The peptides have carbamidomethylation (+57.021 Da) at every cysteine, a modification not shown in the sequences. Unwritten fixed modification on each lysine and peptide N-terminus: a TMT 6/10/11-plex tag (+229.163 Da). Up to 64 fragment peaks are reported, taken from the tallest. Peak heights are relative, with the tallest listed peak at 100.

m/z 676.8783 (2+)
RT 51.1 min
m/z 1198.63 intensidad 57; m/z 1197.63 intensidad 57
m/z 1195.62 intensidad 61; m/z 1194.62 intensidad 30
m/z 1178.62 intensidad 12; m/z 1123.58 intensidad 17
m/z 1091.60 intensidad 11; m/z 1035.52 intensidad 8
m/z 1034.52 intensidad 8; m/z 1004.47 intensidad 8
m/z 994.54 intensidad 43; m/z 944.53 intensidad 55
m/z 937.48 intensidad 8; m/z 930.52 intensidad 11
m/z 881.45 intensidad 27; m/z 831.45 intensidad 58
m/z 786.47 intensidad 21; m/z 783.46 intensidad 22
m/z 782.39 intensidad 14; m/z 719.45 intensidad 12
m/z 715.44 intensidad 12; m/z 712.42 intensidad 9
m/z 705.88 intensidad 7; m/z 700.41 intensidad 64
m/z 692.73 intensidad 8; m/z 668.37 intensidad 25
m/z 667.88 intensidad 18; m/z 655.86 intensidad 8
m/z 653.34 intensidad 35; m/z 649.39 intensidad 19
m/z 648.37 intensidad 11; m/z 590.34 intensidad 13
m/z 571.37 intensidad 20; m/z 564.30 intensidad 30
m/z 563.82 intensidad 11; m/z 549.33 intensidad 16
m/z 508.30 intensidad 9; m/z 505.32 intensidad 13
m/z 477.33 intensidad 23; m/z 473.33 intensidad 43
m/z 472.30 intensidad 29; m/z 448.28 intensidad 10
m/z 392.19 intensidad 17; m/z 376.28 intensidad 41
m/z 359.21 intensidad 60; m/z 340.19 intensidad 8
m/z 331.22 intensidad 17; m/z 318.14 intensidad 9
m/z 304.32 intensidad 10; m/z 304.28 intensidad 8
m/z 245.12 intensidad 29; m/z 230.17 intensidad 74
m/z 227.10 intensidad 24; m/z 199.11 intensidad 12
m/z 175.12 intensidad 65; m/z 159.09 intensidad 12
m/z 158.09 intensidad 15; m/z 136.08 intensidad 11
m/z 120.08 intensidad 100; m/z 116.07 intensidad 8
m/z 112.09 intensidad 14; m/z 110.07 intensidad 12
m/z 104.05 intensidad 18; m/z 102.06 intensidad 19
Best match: EIVEMLFSR (very high, 99%)
Chemical formula: C58[13C]4H102N13[15N]O17S; Mass error: +3.5 ppm; Share of listed intensity explained: 53%; Cleavages seen: 8 of 8; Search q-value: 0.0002; Neutral mass: 1351.742 Da; Residues whose order the peaks leave open: none
Peak identities:
mz,ion
102.06,immonium E
104.05,immonium M
112.09,immonium R-NH3
120.08,immonium F
158.09,y1-NH3
175.12,y1
230.17,whole tag
245.12,y2-NH3
331.22,a1
359.21,b1
392.19,y3-NH3
472.30,b2
571.37,b3
653.34,y5
667.88,parent-H2O++
668.37,parent-H2O++ 13C
700.41,b4
782.39,y6
831.45,b5
881.45,y7
944.53,b6
994.54,y8
1091.60,b7

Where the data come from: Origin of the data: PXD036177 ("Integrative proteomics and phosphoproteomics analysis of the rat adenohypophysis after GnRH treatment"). The sample originates from Rattus norvegicus. Recorded for this sample: material: adenohypophysis; multiplexed conditions: negative control and GnRH (gonadorelin) treated. Digestion enzyme: trypsin. Acquisition details: instrument Q Exactive HF, fragmentation HCD.